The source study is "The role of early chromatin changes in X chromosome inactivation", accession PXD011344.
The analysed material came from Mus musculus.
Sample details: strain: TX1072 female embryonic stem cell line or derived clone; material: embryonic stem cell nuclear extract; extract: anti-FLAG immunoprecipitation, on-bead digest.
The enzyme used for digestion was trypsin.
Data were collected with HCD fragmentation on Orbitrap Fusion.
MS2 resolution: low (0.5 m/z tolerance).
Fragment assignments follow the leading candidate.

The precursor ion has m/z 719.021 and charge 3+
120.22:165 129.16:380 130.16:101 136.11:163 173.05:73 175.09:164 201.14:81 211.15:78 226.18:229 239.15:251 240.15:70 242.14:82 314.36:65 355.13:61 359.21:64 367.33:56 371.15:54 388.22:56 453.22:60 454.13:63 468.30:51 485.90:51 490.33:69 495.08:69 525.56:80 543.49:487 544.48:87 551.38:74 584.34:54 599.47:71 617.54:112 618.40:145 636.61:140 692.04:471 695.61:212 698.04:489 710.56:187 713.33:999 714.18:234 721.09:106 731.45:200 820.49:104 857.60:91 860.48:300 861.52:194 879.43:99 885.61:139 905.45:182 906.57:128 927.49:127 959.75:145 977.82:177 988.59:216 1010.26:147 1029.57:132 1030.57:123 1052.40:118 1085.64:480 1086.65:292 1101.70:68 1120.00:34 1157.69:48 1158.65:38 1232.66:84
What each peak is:
175.09 → y1+ +R
359.21 → y3+ +LA
490.33 → y4+ +M
618.40 → y5+ +Q
731.45 → y6+ +I
860.48 → y7+ +E
988.59 → y8+ +K
495.08 → y8++
1085.64 → y9+ +P
543.49 → y9++
1232.66 → y10+ +F
885.61 → y15++
239.15 → b2+ +HT
584.34 → b10++
905.45 → b8-H2O+
211.15 → a2+
861.52 → y7+ isotope
906.57 → b8-H2O+ isotope
1086.65 → y9+ isotope
Best candidate: HTM[Oxidation]MFSATFPKEIQMLAR [0.65] or HTMM[Oxidation]FSATFPKEIQMLAR [0.30]
These differ only in where the modification sits.
Observed mass: 2154.041 Da